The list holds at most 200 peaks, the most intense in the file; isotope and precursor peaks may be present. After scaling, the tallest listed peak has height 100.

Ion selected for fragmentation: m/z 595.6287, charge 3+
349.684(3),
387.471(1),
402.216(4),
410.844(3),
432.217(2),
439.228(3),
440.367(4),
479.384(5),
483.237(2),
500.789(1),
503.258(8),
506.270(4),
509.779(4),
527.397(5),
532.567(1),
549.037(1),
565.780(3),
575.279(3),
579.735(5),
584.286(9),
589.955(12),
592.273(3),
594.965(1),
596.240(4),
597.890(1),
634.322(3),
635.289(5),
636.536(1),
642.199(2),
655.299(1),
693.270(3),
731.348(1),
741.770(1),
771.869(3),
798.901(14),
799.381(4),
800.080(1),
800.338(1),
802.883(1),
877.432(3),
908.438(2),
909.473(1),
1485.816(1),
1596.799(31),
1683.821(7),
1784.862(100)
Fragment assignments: 432.217 -> y3, 503.258 -> y4, 877.432 -> y7, 565.780 -> y10 2+, 634.322 -> y11 2+, 1596.799 -> y14, 798.901 -> y14 2+, 1683.821 -> y15, 655.299 -> b6, 908.438 -> b9, 592.273 -> b11 2+, 731.348 -> y6-H2O, 589.955 -> precursor-NH3 3+, 1784.862 -> precursor
Possible sequences:
1. TSSLEHPGVQM[+15.9949]VAQER 99%
Molecular formula: C73H121N23O27S
Precursor mass error: +6.7 ppm
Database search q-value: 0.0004
Protein's organism: Chlamydomonas reinhardtii
Neutral mass: 1783.864 Da

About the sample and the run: Species of origin: Chlamydomonas reinhardtii. Conditions of this sample: material: purified mitochondria; extract: immunoprecipitation eluate. Digestion enzyme: trypsin. Instrument of acquisition: Q Exactive.